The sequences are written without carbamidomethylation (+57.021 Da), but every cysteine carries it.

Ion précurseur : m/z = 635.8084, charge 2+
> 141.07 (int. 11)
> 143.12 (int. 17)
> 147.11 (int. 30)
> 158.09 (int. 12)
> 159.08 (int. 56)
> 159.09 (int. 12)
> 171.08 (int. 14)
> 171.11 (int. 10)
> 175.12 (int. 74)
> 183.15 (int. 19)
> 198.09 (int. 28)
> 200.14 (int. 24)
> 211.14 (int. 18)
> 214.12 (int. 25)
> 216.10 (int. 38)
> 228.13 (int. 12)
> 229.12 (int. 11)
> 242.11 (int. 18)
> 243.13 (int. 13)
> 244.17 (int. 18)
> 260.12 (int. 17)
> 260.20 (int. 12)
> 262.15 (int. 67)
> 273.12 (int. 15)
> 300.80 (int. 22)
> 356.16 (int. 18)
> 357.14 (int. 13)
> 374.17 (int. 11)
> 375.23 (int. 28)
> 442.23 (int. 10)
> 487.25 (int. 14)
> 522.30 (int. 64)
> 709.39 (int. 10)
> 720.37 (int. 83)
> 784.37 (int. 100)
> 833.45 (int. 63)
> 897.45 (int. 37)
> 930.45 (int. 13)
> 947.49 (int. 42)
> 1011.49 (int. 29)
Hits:
  TGTNLM[Oxidation]DFLSR, probability 99%
Chemical formula: C53H87N15O19S | Precursor error: -0.1 ppm | Protein match: Apolipoprotein A-II (Apoa2, P04638) | Protein's organism: Rattus norvegicus | Neutral mass: 1269.602 Da
Assigned peaks: 784.37 = y6, 720.37 = y6-CH4SO, 175.12 = y1, 262.15 = y2, 522.30 = y4, 833.45 = y7-CH4SO, 159.08 = b2, 216.10 = TN internal, 897.45 = y7, 1011.49 = y8, 198.09 = TN-H2O internal, 375.23 = y3, 200.14 = NL-CO internal, 356.16 = b4-H2O, 242.11 = b3-H2O, 260.12 = b3, 273.12 = GTN internal, 487.25 = b5, 357.14 = b4-NH3, 158.09 = y1-NH3, 228.13 = NL internal, 374.17 = b4, 141.07 = b2-H2O

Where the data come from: Organism of origin: Rattus norvegicus. Experimental condition: strain: Sprague-Dawley; material: liver; treatment: disulfiram; dose: 100 mg/kg body weight; medium: standard diet; time: 12 weeks. Digested with trypsin. Mass spectrometer Q Exactive, fragmentation HCD.